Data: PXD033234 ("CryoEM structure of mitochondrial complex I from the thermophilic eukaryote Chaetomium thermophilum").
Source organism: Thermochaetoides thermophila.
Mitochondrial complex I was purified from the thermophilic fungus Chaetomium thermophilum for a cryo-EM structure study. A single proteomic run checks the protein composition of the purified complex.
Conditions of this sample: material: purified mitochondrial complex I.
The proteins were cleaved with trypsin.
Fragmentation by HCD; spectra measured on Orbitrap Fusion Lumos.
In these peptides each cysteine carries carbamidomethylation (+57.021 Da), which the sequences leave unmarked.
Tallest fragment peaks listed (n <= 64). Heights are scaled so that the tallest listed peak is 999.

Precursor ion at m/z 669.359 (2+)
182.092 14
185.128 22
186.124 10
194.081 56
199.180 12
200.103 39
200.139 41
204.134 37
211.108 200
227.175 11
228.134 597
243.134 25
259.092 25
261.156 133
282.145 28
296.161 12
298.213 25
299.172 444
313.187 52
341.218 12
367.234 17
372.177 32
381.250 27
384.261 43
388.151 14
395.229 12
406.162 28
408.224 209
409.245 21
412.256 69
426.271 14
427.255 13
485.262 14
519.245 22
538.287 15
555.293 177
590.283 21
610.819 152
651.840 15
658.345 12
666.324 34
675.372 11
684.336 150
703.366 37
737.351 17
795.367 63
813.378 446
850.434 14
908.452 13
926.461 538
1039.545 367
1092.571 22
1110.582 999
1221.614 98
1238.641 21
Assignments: [(204.13, "y2 +GK"), (261.16, "y3 +G"), (408.22, "y4 +F"), (555.29, "y5 +F"), (684.34, "y6 +E"), (813.38, "y7 +E"), (926.46, "y8 +I"), (1039.55, "y9 +L"), (1110.58, "y10 +A"), (1238.64, "y11 +Q"), (228.13, "b2 +VQ"), (299.17, "b3 +A"), (412.26, "b4 +L"), (186.12, "y2-18"), (666.32, "y6-18"), (795.37, "y7-18"), (908.45, "y8-18"), (1092.57, "y10-18"), (1221.61, "y11-17"), (610.82, "y11-18^2+"), (211.11, "b2-17"), (282.15, "b3-17"), (395.23, "b4-17"), (200.14, "a2"), (384.26, "a4"), (185.13, "int. AL"), (199.18, "int. LI-28"), (200.10, "int. QA"), (227.18, "int. LI"), (243.13, "int. IE"), (259.09, "int. EE"), (298.21, "int. ALI"), (313.19, "int. QAL"), (372.18, "int. IEE"), (388.15, "int. EEF-18"), (406.16, "int. EEF"), (426.27, "int. QALI"), (427.26, "int. ALIE"), (485.26, "int. LIEE"), (519.25, "int. IEEF")]
Sequences that fit:
* VQALIEEFFGGK | confident, 99%
Chemical formula: C63H96N14O18
Monoisotopic mass: 1336.7027 Da
Explained intensity: 95%
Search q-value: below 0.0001
From protein: Endoplasmic reticulum chaperone BiP (CTHT_0044200, G0S916)
Residues whose order the peaks leave open: G11-K12